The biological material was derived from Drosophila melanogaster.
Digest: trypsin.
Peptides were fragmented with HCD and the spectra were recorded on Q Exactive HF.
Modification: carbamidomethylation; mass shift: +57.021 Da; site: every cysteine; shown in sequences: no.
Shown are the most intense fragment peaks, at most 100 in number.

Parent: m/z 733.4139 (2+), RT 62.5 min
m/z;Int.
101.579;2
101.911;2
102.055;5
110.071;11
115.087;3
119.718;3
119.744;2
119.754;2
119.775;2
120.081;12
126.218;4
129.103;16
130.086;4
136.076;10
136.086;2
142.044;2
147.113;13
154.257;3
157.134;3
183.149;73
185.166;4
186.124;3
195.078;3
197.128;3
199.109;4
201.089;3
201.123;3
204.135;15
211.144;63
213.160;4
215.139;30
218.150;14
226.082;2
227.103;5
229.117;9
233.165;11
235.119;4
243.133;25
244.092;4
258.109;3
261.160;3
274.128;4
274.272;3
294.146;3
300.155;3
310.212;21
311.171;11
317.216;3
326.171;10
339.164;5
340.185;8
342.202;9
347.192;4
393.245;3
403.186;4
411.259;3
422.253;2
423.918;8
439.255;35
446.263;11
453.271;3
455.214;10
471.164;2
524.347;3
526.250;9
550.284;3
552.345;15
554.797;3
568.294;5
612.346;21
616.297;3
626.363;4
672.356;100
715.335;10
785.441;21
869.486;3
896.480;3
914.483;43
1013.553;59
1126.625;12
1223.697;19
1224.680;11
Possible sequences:
1. IEPLVEIPEVEAK - confident, 99%
Modified residues: none | Calculated monoisotopic mass: 1464.8076 Da | Intensity explained: 77% | Backbone bonds with an ion: 10 of 12 | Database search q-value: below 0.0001 | Organism: Drosophila melanogaster
Peak identities:
102.055	Imm-E
129.103	y(1)-H2O
130.086	y(1)-NH3
147.113	y(1)
183.149	int. PL-CO
185.166	int. LV-CO
199.109	int. EP-CO
201.089	int. EA
201.123	y(2)-NH3
211.144	int. PL
213.160	int. LV
215.139	a(2)
218.150	y(2)
227.103	int. EP
229.117	int. VE
243.133	b(2)
300.155	int. VEA
310.212	int. PLV
326.171	int. PEV
340.185	b(3)
342.202	int. LVE
347.192	y(3)
439.255	int. EPLV
446.263	y(4)
453.271	b(4)
455.214	int. PEVE
524.347	a(5)
526.250	int. PEVEA
552.345	b(5)
612.346	y(11)^2
672.356	y(6)
785.441	y(7)
896.480	y(8)-H2O
914.483	y(8)
1013.553	y(9)
1126.625	y(10)
1223.697	y(11)